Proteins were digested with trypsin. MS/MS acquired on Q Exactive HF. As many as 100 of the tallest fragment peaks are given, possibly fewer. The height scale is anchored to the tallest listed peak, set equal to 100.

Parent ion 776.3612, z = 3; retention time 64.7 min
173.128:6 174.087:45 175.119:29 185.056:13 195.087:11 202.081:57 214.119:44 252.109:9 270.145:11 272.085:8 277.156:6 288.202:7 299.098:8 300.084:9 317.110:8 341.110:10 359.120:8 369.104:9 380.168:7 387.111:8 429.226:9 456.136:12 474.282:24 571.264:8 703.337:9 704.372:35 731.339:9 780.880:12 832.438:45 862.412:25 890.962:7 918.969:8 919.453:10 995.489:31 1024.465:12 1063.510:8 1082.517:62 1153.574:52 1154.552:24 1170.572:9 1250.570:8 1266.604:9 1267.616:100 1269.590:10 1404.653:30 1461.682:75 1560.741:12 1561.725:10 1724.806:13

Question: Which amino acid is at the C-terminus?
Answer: Arginine, R.

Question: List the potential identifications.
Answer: NSDSSIYVGHNASYQTEWLR - 0.99

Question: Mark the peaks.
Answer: a2 (174.09), y1 (175.12), b2-NH3 (185.06), GH internal (195.09), b2 (202.08), HN internal (252.11), IY internal (277.16), y2 (288.20), b3-H2O (299.10), b3-NH3 (300.08), b3 (317.11), GHNA internal (380.17), b4-NH3 (387.11), y3 (474.28), y5 (704.37), y12++ (731.34), y13++ (780.88), y6 (832.44), y14++ (862.41), y15++ (918.97), y7 (995.49), y18++ (1063.51), y8 (1082.52), y9 (1153.57), y10-NH3 (1250.57), y10 (1267.62), y11 (1404.65), y12 (1461.68), y13 (1560.74)